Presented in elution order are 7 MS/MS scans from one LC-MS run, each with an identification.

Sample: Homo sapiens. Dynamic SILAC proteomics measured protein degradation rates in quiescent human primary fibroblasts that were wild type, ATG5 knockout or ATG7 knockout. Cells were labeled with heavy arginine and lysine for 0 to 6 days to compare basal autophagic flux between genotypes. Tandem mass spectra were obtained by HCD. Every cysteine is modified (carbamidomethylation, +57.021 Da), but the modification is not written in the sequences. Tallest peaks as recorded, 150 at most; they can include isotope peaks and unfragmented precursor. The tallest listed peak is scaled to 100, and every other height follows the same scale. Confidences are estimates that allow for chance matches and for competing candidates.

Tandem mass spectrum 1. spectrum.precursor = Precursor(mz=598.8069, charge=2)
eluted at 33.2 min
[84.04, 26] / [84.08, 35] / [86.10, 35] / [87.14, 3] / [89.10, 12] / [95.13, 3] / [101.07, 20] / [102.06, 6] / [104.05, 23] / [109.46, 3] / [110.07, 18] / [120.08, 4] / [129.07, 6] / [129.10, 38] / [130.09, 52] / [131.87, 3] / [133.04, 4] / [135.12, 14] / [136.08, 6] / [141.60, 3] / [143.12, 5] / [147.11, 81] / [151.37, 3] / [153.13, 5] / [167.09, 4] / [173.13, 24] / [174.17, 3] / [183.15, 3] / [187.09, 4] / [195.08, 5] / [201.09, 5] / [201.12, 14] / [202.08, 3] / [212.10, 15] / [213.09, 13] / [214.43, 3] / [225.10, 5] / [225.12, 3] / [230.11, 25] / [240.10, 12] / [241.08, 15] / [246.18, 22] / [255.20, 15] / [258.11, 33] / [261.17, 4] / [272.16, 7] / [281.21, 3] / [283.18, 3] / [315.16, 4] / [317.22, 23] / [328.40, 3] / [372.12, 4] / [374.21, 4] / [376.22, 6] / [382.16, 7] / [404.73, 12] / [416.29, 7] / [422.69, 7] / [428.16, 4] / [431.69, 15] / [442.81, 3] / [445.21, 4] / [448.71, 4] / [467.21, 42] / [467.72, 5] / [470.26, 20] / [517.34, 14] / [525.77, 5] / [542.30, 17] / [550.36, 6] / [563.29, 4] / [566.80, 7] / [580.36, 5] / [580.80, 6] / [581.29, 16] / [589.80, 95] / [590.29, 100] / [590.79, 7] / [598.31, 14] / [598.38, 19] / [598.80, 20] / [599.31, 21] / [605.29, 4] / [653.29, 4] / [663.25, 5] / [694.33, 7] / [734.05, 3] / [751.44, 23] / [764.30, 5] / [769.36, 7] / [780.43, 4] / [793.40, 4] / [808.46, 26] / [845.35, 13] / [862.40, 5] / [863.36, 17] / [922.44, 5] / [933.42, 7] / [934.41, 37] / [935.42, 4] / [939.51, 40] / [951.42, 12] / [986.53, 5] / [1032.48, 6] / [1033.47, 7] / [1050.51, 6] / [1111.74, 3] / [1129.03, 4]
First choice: QEMGPHTVAVK
Match confidence: 0.99
Formula: C51H85N15O16S | Calculated monoisotopic mass: 1195.6019 Da | Intensity explained: 68%
Ions assigned: immonium E-H2O = 84.04 | immonium K-NH3 = 84.08 | a1 = 101.07 | immonium E = 102.06 | immonium M = 104.05 | immonium H = 110.07 | y1-H2O = 129.10 | y1-NH3 = 130.09 | y1 = 147.11 | int. TV-CO = 173.13 | int. TV = 201.12 | a2 = 230.11 | b2-H2O = 240.10 | b2-NH3 = 241.08 | y2 = 246.18 | b2 = 258.11 | int. TVA = 272.16 | y3 = 317.22 | b3-NH3 = 372.12 | y7 2+ = 376.22 | b7-H2O 2+ = 382.16 | y8 2+ = 404.73 | y4 = 416.29 | b4-H2O = 428.16 | b8-H2O 2+ = 431.69 | b9-H2O 2+ = 467.21 | b9-H2O 2+ 13C = 467.72 | y9 2+ = 470.26 | y5 = 517.34 | y10-H2O 2+ = 525.77 | precursor-H2O 2+ = 589.80 | precursor-NH3 2+ = 590.29 | precursor-NH3 2+ 13C = 590.79 | b6-NH3 = 663.25 | y7 = 751.44 | b7-NH3 = 764.30 | y8 = 808.46 | b8-NH3 = 863.36 | b9-H2O = 933.42 | b9-NH3 = 934.41 | y9 = 939.51 | b10-H2O = 1032.48 | b10-NH3 = 1033.47

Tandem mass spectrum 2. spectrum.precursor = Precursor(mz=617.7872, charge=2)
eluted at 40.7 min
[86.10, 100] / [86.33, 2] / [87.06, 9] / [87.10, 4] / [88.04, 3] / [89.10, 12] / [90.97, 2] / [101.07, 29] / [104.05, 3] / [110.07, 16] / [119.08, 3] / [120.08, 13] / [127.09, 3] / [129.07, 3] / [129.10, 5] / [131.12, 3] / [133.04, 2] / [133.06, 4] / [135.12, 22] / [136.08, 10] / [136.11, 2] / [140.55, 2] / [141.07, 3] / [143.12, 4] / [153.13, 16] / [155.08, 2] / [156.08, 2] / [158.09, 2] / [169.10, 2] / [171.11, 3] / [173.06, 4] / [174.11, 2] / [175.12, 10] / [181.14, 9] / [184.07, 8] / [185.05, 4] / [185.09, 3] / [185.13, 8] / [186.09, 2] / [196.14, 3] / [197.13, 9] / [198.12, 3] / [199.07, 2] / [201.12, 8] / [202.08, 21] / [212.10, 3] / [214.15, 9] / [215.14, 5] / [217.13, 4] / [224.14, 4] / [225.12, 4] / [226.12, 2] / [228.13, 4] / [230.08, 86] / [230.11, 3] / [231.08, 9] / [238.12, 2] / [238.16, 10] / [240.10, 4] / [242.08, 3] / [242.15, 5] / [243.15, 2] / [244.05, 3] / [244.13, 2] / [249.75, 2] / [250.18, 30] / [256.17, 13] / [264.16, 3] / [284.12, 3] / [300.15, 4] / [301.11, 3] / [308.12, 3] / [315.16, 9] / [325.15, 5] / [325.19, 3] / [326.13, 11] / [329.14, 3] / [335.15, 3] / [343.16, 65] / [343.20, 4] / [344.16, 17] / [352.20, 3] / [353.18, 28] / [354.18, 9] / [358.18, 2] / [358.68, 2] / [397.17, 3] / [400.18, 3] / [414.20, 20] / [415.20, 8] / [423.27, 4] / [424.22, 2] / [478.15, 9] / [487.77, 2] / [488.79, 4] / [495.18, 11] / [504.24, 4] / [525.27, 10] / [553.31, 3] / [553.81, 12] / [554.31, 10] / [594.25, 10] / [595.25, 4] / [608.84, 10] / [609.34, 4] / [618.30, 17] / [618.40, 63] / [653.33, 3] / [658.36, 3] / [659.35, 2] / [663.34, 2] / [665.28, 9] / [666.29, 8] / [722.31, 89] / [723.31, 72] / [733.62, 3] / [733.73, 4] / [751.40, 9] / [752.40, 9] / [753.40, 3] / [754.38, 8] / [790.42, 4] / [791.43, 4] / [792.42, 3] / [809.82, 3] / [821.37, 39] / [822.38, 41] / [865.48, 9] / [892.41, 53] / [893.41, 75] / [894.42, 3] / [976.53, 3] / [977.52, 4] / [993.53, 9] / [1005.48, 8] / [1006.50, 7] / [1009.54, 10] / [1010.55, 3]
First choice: NDIAVGAVCCR
Match confidence: 0.99
Formula: C48H83N17O17S2 | Calculated monoisotopic mass: 1233.5594 Da | Intensity explained: 52%
Ions assigned: immonium L/I = 86.10 | a1 = 87.06 | immonium L/I 13C = 87.10 | immonium D = 88.04 | int. GA-CO = 101.07 | int. GA = 129.07 | immonium C(cam) = 133.04 | int. AV-CO = 143.12 | y1-NH3 = 158.09 | int. AV = 171.11 | y1 = 175.12 | int. IA = 185.13 | a2 = 202.08 | int. AVG = 228.13 | b2 = 230.08 | b2 13C = 231.08 | int. DIA = 300.15 | a3 = 315.16 | b3-H2O = 325.15 | b3-NH3 = 326.13 | y2 = 335.15 | b3 = 343.16 | b3 13C = 344.16 | b4-NH3 = 397.17 | b4 = 414.20 | b4 13C = 415.20 | y3-NH3 = 478.15 | y3 = 495.18 | y4 = 594.25 | y4 13C = 595.25 | y5 = 665.28 | y6 = 722.31 | y6 13C = 723.31 | y7 = 821.37 | y7 13C = 822.38 | y8 = 892.41

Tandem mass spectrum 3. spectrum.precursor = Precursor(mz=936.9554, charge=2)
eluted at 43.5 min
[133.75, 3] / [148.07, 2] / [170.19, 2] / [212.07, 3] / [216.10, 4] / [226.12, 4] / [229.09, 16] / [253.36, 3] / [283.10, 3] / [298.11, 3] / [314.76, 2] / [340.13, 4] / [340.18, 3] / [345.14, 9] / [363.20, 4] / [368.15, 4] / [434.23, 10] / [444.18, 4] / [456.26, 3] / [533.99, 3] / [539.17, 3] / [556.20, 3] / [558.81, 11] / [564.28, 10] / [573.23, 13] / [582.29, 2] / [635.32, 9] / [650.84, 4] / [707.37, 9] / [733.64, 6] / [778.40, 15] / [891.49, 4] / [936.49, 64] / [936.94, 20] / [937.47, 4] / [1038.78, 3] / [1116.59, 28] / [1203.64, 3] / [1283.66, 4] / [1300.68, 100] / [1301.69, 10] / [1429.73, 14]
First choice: NNSQEPSPQLASSVASTR
Match confidence: 0.99
Formula: C75H125N25O31 | Calculated monoisotopic mass: 1871.8973 Da | Intensity explained: 65%
Ions assigned: b2-NH3 = 212.07 | int. SQ = 216.10 | int. PQ = 226.12 | b2 = 229.09 | b3-H2O = 298.11 | int. SQE = 345.14 | y3 = 363.20 | y4 = 434.23 | b4 = 444.18 | b5-NH3 = 556.20 | y11 2+ = 558.81 | b5 = 573.23 | y13 2+ = 650.84 | y7 = 707.37 | y8 = 778.40 | y9 = 891.49 | y11 = 1116.59 | y12 = 1203.64 | y13-NH3 = 1283.66 | y13 = 1300.68 | y13 13C = 1301.69 | y14 = 1429.73

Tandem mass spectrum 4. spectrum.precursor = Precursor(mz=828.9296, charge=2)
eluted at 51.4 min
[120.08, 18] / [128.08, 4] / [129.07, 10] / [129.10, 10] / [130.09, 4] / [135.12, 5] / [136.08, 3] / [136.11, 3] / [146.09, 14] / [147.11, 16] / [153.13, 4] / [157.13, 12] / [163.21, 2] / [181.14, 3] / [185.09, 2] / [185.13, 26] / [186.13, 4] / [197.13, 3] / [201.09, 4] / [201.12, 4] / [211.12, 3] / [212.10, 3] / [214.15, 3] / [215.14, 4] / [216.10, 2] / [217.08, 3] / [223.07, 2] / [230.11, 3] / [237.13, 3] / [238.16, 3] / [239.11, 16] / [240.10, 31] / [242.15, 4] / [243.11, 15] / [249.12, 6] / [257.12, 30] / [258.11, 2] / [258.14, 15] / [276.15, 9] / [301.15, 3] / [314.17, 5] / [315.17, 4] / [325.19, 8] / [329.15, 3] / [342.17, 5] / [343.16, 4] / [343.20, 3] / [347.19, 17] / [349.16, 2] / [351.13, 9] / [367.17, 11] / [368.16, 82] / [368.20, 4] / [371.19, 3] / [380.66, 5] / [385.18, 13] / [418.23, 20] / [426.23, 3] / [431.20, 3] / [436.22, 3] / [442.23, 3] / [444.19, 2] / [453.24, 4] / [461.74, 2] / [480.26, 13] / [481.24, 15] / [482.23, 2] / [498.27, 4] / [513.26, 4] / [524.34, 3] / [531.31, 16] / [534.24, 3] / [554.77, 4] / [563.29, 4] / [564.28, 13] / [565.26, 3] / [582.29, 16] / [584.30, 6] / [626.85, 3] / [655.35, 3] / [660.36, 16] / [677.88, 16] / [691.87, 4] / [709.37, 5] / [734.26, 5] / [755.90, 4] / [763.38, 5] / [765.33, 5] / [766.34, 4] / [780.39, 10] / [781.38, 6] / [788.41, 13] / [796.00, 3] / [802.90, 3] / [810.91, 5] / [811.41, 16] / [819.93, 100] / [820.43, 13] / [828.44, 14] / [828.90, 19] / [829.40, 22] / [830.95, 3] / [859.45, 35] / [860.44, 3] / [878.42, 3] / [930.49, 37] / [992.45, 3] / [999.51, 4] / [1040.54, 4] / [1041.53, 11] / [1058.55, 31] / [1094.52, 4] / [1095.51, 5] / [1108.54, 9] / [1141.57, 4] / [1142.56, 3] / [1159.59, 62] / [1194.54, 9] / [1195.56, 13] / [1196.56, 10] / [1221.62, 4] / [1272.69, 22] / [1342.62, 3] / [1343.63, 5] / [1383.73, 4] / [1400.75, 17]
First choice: QQQLTQAAQELAAEK
Match confidence: 0.99
Formula: C69H117N21O26 | Calculated monoisotopic mass: 1655.8479 Da | Intensity explained: 67%
Ions assigned: y1-H2O = 129.10 | y1-NH3 = 130.09 | y1 = 147.11 | int. LA-CO = 157.13 | int. LA = 185.13 | int. LA 13C = 186.13 | int. LT-H2O = 197.13 | int. AE = 201.09 | int. TQ-H2O = 212.10 | int. QL-CO = 214.15 | int. LT = 215.14 | int. TQ = 230.11 | b2-H2O = 239.11 | b2-NH3 = 240.10 | int. QL = 242.15 | b2 = 257.12 | int. QE = 258.11 | y2-H2O = 258.14 | y2 = 276.15 | int. TQA = 301.15 | int. ELA = 314.17 | int. QLT-H2O = 325.19 | int. AQE = 329.15 | int. QLT = 343.20 | y3 = 347.19 | b3-H2O = 367.17 | b3-NH3 = 368.16 | b3 = 385.18 | y4 = 418.23 | int. AQEL = 442.23 | b4-H2O = 480.26 | b4-NH3 = 481.24 | b4 = 498.27 | y5 = 531.31 | b5-NH3 = 582.29 | y6 = 660.36 | y13-H2O 2+ = 691.87 | b6-H2O = 709.37 | y14-H2O 2+ = 755.90 | b7-H2O = 780.39 | b7-NH3 = 781.38 | y7 = 788.41 | precursor-H2O 2+ = 819.93 | precursor-H2O 2+ 13C = 820.43 | y8 = 859.45 | y9 = 930.49 | y10-H2O = 1040.54 | y10 = 1058.55 | b10-H2O = 1108.54 | y11-H2O = 1141.57 | y11-NH3 = 1142.56 | y11 = 1159.59 | b11-H2O = 1221.62 | y12 = 1272.69 | y13-NH3 = 1383.73 | y13 = 1400.75

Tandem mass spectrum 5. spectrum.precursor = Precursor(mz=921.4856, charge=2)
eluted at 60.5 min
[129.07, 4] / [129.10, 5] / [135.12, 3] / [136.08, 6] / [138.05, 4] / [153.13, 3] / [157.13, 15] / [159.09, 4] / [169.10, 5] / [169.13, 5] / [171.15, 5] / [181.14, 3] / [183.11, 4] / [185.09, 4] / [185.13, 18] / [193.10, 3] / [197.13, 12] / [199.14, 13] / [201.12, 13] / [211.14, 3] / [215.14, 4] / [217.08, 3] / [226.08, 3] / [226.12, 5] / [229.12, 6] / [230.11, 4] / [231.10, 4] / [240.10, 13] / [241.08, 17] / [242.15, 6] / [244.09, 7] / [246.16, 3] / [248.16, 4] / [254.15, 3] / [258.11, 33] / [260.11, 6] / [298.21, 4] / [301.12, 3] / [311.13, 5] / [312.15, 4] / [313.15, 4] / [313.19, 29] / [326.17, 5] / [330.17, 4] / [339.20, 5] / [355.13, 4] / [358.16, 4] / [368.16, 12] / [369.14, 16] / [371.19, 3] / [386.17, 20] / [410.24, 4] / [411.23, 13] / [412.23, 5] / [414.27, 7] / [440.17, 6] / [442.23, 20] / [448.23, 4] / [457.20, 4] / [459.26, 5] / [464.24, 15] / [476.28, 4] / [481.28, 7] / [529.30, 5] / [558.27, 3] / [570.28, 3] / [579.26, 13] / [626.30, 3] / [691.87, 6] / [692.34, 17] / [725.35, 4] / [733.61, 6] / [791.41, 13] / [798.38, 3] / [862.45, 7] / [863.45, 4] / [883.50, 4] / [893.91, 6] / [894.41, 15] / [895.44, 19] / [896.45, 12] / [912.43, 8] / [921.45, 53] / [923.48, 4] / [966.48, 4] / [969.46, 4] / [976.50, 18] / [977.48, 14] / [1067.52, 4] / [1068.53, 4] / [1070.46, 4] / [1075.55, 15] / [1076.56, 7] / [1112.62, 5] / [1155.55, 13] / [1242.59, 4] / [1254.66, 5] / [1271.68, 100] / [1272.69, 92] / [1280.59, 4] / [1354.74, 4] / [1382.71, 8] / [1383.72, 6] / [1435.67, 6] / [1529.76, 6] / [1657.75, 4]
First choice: ALQEQPVVNAVIDDTTK at M+1
Match confidence: 0.90
Formula: C79H133N21O29 | Calculated monoisotopic mass: 1839.9578 Da | Intensity explained: 44%
Ions assigned: y1-H2O = 129.10 | a2 = 157.13 | b2 = 185.13 | y2 = 248.16 | b3 = 313.19 | int. QEQ-H2O = 368.16 | int. LQE = 371.19 | int. QEQ = 386.17 | int. PVVN = 410.24 | b4 = 442.23 | b5 = 570.28 | y5 = 579.26 | y6 = 692.34 | y7 = 791.41 | y8 = 862.45 | y8 13C = 863.45 | y9 = 976.50 | y10 = 1075.55 | y10 13C = 1076.56 | y12-NH3 = 1254.66 | y12 = 1271.68 | y12 13C = 1272.69 | y13-NH3 = 1382.71 | y13-NH3 13C = 1383.72

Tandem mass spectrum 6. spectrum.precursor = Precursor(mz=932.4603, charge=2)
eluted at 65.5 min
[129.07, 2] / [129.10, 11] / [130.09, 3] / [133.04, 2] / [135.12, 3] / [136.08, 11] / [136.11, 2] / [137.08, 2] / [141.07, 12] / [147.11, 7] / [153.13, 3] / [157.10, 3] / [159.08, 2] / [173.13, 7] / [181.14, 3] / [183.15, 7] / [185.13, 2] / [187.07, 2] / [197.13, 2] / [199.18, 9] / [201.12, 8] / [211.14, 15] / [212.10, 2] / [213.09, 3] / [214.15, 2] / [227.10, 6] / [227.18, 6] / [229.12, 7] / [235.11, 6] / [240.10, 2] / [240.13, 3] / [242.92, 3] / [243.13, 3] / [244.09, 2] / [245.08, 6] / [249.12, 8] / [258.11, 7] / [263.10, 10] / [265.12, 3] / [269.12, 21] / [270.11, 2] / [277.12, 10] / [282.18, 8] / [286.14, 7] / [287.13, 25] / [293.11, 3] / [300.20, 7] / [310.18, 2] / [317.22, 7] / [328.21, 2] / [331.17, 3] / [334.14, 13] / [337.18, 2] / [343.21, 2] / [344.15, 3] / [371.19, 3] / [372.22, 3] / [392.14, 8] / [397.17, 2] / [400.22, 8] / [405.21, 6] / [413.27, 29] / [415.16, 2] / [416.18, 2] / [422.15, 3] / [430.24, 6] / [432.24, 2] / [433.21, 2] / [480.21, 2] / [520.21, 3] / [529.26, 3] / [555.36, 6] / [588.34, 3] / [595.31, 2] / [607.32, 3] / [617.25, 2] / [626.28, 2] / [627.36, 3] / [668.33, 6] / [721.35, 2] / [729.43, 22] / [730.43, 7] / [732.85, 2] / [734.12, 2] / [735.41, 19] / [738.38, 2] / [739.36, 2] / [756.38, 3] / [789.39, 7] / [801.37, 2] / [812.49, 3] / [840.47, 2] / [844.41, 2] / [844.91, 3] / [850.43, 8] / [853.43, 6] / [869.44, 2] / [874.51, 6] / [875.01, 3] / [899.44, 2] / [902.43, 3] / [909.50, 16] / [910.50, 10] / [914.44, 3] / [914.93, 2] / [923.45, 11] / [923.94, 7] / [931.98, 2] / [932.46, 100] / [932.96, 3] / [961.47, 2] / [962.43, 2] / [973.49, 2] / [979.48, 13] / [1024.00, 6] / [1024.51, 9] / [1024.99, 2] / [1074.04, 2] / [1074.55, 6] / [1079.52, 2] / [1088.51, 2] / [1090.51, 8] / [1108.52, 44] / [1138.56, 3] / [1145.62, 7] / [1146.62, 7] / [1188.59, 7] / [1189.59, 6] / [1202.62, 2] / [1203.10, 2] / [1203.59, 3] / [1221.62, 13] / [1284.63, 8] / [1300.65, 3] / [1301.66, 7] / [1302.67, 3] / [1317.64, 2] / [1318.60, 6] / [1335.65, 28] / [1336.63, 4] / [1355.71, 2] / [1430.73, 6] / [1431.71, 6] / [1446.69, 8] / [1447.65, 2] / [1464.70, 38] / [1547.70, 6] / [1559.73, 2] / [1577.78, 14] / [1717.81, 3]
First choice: GTQIENIEEDFRN[Deamidated]GLK
Match confidence: 0.99
Formula: C79H126N22O30 | Calculated monoisotopic mass: 1862.9010 Da | Intensity explained: 52%
Ions assigned: y1-H2O = 129.10 | y1-NH3 = 130.09 | b2-H2O = 141.07 | y1 = 147.11 | b2 = 159.08 | int. DF-CO = 235.11 | int. IE = 243.13 | int. EN = 244.09 | int. ED = 245.08 | int. DF = 263.10 | b3-H2O = 269.12 | b3-NH3 = 270.11 | int. N[Deamidated]GL = 286.14 | b3 = 287.13 | y3 = 317.22 | int. QIE = 371.19 | a4 = 372.22 | int. EDF = 392.14 | b4 = 400.22 | y4 = 432.24 | b5 = 529.26 | y5 = 588.34 | b6-NH3 = 626.28 | y11 2+ = 668.33 | y12 2+ = 732.85 | y6 = 735.41 | b7-H2O = 738.38 | b7-NH3 = 739.36 | b7 = 756.38 | y13 2+ = 789.39 | y14-H2O 2+ = 844.41 | y14-NH3 2+ = 844.91 | y7 = 850.43 | y14 2+ = 853.43 | precursor-H2O 2+ = 923.45 | precursor-NH3 2+ = 923.94 | precursor 2+ = 932.46 | precursor 2+ 13C = 932.96 | y8-H2O = 961.47 | y8 = 979.48 | y9-H2O = 1090.51 | y9 = 1108.52 | y10 = 1221.62 | y11-H2O = 1317.64 | y11 = 1335.65 | y12-H2O = 1446.69 | y12-NH3 = 1447.65 | y12 = 1464.70 | b13 = 1547.70 | y13 = 1577.78 | b15 = 1717.81

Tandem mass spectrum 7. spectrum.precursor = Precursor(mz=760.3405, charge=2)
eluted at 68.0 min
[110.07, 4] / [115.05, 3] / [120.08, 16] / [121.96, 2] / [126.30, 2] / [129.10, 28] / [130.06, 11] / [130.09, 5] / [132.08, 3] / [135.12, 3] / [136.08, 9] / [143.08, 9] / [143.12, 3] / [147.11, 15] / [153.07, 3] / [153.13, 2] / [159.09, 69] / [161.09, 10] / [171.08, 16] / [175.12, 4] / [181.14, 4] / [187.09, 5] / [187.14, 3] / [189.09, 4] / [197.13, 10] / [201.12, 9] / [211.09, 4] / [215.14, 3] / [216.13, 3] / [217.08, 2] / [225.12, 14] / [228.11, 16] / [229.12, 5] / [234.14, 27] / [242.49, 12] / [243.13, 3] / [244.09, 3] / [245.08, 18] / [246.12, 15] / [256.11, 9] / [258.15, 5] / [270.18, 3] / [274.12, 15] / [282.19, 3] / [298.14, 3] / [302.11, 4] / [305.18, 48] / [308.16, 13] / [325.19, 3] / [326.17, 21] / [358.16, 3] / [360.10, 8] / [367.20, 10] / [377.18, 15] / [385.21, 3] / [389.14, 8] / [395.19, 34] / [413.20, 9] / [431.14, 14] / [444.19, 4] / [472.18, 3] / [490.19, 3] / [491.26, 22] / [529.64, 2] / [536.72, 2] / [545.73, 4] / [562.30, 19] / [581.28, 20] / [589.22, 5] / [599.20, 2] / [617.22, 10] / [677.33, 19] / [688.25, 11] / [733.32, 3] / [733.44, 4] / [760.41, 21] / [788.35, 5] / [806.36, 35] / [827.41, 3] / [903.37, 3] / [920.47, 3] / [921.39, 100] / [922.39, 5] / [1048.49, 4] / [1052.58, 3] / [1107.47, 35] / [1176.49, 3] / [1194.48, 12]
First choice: [Gln->pyro-Glu]-QLTSWDEDAWASK
Match confidence: 0.99
Formula: C68H94N16O24 | Calculated monoisotopic mass: 1518.6627 Da | Intensity explained: 72%
Ions assigned: y1-H2O = 129.10 | y1-NH3 = 130.09 | y1 = 147.11 | immonium W = 159.09 | int. TS-CO = 161.09 | int. TS-H2O = 171.08 | int. LT-CO = 187.14 | int. TS = 189.09 | a2 = 197.13 | int. LT = 215.14 | y2-H2O = 216.13 | int. DE-CO = 217.08 | b2 = 225.12 | y2 = 234.14 | int. DE = 245.08 | int. SW-CO = 246.12 | int. SW-H2O = 256.11 | int. SW = 274.12 | int. WD = 302.11 | y3 = 305.18 | b3-H2O = 308.16 | b3 = 326.17 | int. DED = 360.10 | a4 = 385.21 | int. SWD = 389.14 | b4-H2O = 395.19 | b4 = 413.20 | int. DEDA = 431.14 | int. DAWA = 444.19 | int. TSWD = 490.19 | y4 = 491.26 | y9-NH3 2+ = 545.73 | y5 = 562.30 | b5-H2O = 581.28 | y6 = 677.33 | y7-H2O = 788.35 | y7 = 806.36 | y8 = 921.39 | y8 13C = 922.39 | y9 = 1107.47 | y10-H2O = 1176.49